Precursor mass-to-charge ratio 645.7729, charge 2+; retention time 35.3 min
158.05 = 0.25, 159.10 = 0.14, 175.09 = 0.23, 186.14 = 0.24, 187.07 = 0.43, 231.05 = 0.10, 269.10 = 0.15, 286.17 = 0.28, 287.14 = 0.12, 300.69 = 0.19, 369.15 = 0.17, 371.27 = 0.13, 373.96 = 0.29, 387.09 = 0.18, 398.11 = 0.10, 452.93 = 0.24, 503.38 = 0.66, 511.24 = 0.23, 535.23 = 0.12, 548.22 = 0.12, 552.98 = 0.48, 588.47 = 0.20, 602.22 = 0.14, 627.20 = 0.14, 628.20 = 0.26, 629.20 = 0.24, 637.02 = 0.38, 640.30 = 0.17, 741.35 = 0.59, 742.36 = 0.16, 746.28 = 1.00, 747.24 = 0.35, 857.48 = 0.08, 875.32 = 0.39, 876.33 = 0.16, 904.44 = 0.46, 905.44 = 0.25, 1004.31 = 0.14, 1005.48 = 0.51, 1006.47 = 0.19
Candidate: NATEEPNEC[Carbamidomethyl]AR
ID confidence: very high, 99%
Modified residues: carbamidomethylation on C9
Formula: C49H79N17O22S
Theoretical neutral mass: 1289.5306 Da
Precursor mass error: +0.5 ppm
Matched intensity: 40%
Backbone bonds with an ion: 6 of 10
Protein match: Ral GTPase-activating protein subunit alpha-2 (Ralgapa2, A3KGS3)
Protein's organism: Mus musculus
Measured neutral mass: 1289.531 Da
Assignments: y6 = 746.28, y9++ = 552.98, y7 = 875.32, precursor-H2O++ = 637.02, y6 isotope = 747.24, y6++ = 373.96, a2 or y1-NH3 = 158.05, b2 = 186.14, y1 = 175.09, y7 isotope = 876.33, b3-H2O = 269.10, y8 = 1004.31, y4 = 535.23, b4-H2O = 398.11

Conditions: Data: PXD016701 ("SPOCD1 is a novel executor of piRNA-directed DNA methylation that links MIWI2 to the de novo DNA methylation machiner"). Sample origin: Mus musculus. The study asks how the piRNA-guided protein MIWI2 directs de novo DNA methylation of young transposable elements in male foetal germ cells. Anti-HA affinity purifications from foetal testes of mice carrying HA-tagged SPOCD1 were compared with the same purification from wild-type testes to find SPOCD1-associated proteins, with lysates treated with benzonase. The sample: material: foetal testis; time: embryonic day 16.5; genotype: Spocd1 HA-tagged (Spocd1HA/+); treatment: benzonase; extract: anti-HA immunoprecipitation. Enzyme: trypsin. Data were collected with HCD fragmentation on Orbitrap Fusion Lumos. Fragment masses are of low resolution, good to about 0.5 m/z.